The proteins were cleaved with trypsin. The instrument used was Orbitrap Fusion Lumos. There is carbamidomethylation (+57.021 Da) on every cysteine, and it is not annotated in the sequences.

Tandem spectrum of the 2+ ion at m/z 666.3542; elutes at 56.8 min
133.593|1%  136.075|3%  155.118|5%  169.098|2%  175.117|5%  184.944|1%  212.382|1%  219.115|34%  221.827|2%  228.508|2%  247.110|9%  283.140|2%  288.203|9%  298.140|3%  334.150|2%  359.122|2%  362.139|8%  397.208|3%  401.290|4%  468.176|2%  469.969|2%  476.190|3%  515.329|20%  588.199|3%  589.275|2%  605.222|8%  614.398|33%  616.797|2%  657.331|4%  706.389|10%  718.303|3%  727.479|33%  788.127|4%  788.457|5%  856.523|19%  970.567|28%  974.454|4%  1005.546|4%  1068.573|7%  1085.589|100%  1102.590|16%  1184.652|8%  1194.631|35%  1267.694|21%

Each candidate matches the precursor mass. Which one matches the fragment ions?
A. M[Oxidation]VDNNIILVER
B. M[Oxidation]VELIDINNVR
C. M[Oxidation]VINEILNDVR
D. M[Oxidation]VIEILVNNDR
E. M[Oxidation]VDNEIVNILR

E. Matching b and y ions: 8 for A, 4 for B, 4 for C, 4 for D and 14 for E.

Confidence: 99%
Matched peaks:
  175.12 y1
  219.12 a2
  247.11 b2
  288.20 y2
  298.14 b3-CH4SO
  359.12 internal-DNE
  362.14 b3
  401.29 y3
  515.33 y4
  588.20 b5-NH3
  605.22 b5
  614.40 y5
  718.30 b6
  727.48 y6
  856.52 y7
  970.57 y8
  1068.57 y9-NH3
  1085.59 y9
  1184.65 y10